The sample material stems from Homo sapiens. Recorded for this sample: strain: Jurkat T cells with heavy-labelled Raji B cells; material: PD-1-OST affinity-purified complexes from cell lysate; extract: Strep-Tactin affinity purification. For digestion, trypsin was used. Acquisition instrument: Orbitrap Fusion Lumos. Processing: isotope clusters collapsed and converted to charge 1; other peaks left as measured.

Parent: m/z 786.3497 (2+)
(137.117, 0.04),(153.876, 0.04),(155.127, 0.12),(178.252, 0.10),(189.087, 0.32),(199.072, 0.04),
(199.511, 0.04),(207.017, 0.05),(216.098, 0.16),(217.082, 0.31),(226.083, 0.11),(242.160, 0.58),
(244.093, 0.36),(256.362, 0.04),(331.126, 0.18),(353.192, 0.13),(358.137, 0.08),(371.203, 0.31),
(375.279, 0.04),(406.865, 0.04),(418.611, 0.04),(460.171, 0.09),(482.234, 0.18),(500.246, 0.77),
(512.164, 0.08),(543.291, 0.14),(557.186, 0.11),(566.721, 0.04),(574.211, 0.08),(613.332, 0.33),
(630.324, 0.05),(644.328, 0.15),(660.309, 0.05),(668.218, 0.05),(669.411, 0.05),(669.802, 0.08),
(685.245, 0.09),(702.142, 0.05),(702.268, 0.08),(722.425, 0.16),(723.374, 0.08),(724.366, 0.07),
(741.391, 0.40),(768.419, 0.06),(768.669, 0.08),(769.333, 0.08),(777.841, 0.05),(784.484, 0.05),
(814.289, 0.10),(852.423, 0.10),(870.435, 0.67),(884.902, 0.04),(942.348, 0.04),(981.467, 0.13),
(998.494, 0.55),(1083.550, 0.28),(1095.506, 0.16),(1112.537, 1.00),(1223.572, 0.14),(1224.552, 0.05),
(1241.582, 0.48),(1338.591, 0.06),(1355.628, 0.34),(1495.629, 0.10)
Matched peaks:
  155.13 y(1) +K(+8)
  242.16 y(2) +S
  371.20 y(3) +E
  500.25 y(4) +E
  613.33 y(5) +I
  741.39 y(6) +Q
  870.44 y(7) +E
  998.49 y(8) +Q
  1112.54 y(9) +N
  1241.58 y(10) +E
  1355.63 y(11) +N
  217.08 b(2) +SE
  331.13 b(3) +N
  460.17 b(4) +E
  574.21 b(5) +N
  702.27 b(6) +Q
  137.12 y(1)-H2O
  353.19 y(3)-H2O
  482.23 y(4)-H2O
  723.37 y(6)-H2O
  724.37 y(6)-NH3
  852.42 y(7)-H2O
  981.47 y(8)-NH3
  1095.51 y(9)-NH3
  1223.57 y(10)-H2O
  1224.55 y(10)-NH3
  1338.59 y(11)-NH3
  669.80 y(11)-NH3++
  199.07 b(2)-H2O
  557.19 b(5)-NH3
  685.25 b(6)-NH3
  814.29 b(7)-NH3
  942.35 b(8)-NH3
  189.09 a(2)
  777.84 precursor-NH3++
  216.10 EN-CO internal
  226.08 EN-H2O internal
  244.09 EN internal
  358.14 NEN internal
Best candidate: SENENQEQIEESK(+8)
Estimated probability: 99%
Monoisotopic mass: 1570.6838 Da
Explained intensity: 83%
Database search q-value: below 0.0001
Observed mass: 1570.685 Da